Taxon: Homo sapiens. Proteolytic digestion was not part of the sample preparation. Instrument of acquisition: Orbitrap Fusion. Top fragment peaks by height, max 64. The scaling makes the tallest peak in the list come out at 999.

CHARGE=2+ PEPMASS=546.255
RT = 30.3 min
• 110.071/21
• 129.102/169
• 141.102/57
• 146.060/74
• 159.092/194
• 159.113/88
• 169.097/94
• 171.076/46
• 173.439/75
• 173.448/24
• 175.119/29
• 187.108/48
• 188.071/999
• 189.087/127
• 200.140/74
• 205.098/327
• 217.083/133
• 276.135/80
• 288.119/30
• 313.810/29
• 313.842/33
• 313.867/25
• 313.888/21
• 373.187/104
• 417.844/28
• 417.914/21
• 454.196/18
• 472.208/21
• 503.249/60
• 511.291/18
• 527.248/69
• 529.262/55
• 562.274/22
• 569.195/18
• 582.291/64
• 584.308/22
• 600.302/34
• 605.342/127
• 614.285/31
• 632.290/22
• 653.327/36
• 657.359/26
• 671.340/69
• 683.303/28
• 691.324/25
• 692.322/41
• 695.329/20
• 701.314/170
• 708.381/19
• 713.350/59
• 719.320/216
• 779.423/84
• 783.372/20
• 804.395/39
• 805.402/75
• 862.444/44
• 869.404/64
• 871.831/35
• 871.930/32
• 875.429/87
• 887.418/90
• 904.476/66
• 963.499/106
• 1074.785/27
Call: SEAKESSPAW
Probability correct: 99%
Mods: none
Theoretical neutral mass: 1090.4931 Da
Explained intensity: 36%
Organism: Homo sapiens
Order not shown by the fragments: S1-E2, K4-S6
Peak labels:
- 159.092: immonium W
- 189.087: a2
- 205.098: y1
- 217.083: b2
- 276.135: y2
- 288.119: b3
- 373.187: y3
- 527.248: b5-H2O
- 614.285: b6-H2O
- 632.290: b6
- 691.324: a7
- 701.314: b7-H2O
- 719.320: b7
- 804.395: y7
- 869.404: b9-H2O
- 875.429: y8
- 887.418: b9